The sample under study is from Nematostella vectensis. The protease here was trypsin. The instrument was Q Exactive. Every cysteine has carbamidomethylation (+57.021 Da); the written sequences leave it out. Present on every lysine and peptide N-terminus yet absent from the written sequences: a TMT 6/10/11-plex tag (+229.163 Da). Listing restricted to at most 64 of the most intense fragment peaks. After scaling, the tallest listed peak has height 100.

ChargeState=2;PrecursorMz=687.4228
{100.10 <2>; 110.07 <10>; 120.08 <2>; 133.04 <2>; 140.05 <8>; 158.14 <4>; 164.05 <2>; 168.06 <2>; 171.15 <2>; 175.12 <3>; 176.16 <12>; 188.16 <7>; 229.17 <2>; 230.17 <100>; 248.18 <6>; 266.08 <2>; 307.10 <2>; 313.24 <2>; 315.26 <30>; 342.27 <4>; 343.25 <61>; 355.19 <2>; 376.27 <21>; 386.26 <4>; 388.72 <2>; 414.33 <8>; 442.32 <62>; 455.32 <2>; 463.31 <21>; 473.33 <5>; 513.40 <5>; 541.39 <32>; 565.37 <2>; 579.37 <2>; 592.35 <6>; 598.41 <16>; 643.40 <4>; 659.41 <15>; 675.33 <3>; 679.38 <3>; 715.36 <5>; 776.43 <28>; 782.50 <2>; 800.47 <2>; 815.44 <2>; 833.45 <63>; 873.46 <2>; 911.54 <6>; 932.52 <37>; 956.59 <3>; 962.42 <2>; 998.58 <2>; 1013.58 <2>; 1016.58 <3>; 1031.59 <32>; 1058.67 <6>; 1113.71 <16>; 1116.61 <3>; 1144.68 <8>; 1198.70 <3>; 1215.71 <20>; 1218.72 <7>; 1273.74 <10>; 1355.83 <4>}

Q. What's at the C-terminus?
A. Lysine (K)

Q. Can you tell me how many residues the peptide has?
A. 9 residues.

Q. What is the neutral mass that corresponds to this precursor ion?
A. Using (m/z − 1.00728) × 2, the mass is 1372.831 Da.

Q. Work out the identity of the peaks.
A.
  376.27 y1
  463.31 y2
  592.35 y3
  679.38 y4
  776.43 y5
  388.72 y5^2
  833.45 y6
  932.52 y7
  1031.59 y8
  343.25 b1
  442.32 b2
  541.39 b3
  598.41 b4
  782.50 b6
  911.54 b7
  998.58 b8
  815.44 y6-H2O
  1013.58 y8-H2O
  315.26 a1
  414.33 a2
  513.40 a3
  230.17 cleaved tag

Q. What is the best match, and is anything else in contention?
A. IVVGPSESK
Confidence in the match: very high

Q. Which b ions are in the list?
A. b1, b2, b3, b4, b6, b7 and b8.

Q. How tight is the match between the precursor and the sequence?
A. The calculated m/z comes out at 687.4239, for an error of -1.5 ppm.